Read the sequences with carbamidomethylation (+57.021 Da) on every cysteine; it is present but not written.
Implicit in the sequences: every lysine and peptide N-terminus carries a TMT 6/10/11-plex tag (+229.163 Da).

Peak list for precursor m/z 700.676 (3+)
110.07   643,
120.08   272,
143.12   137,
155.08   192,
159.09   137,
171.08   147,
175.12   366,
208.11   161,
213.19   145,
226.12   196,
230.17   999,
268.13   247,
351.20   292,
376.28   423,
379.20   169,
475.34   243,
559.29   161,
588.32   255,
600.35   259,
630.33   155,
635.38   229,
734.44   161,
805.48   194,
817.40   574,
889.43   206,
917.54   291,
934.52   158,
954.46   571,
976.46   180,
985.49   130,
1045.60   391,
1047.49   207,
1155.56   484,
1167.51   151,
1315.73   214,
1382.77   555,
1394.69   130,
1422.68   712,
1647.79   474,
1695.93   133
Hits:
* AEASWDSAVHGCPQLSR (confident, 99%)
PTMs: only the fixed ones
Formula: C86[13C]4H139N26[15N]O29S
Calculated monoisotopic mass: 2099.0057 Da
Explained intensity: 37%
Cleavages seen: 8 of 16
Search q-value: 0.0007
Protein's organism: Homo sapiens
Observed mass: 2099.006 Da
Residues whose order the peaks leave open: A1-S4, W5-D6, G11-C12, P13-S16
Ions assigned:
- whole tag, 230.17
- imm. H, 110.07
- y7, 817.40
- y8, 954.46
- y1, 175.12
- y5, 600.35
- b4, 588.32
- b8, 1047.49
- b6, 889.43
- b7, 976.46
- imm. W, 159.09

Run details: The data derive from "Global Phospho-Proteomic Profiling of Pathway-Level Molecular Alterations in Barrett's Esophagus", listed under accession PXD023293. Organism of origin: Homo sapiens. Conditions of this sample: material: esophageal biopsy; multiplexed: Barrett's esophagus, paired adjacent normal and non-Barrett's control biopsies. Enzymatic digestion was performed using trypsin. Mass spectrometer: Q Exactive HF-X. Peaks come from MaxQuant's processed lists, in which most multiply charged fragments are given as 1+.